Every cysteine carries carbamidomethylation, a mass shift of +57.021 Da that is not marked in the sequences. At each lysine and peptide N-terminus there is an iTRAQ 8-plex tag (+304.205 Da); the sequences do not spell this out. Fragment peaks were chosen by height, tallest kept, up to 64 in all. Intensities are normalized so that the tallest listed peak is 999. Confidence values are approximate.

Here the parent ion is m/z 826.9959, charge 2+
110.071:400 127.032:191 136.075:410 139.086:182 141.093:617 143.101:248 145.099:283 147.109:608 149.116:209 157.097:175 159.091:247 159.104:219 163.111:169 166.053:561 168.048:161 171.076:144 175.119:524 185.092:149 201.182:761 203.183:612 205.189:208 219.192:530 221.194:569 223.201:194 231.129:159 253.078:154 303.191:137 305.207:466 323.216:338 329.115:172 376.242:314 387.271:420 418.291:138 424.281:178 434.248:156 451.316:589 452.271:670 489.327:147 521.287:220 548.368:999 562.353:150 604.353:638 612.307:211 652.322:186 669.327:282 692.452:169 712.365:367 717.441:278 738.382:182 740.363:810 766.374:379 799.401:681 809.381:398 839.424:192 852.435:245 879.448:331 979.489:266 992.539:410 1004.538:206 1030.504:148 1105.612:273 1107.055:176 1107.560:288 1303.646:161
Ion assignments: y1 +K = 451.32 | y2 +P = 548.37 | b2 +SE = 521.29 | b3 +M = 652.32 | b4 +N = 766.37 | b5 +I = 879.45 | b6 +L = 992.54 | b7 +I = 1105.61
Proposed peptides:
  SEMNILIPK, 99%
Modified residues: only the fixed ones; Calculated monoisotopic mass: 1651.9792 Da; Error: -1.2 ppm; Explained intensity: 16%; Bond coverage: 7 of 8; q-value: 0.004; Organism: Penaeus vannamei; Cleavage: one end was not made by the enzyme; Residues whose order the peaks leave open: S1-E2

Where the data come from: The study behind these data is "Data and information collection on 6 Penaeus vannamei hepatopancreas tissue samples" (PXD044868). Sample source (organism): Penaeus vannamei. Experimental condition: material: hepatopancreas; treatment: white spot syndrome virus infection; time: 12 h post infection. Protein digestion was performed with trypsin. Measured on Q Exactive HF.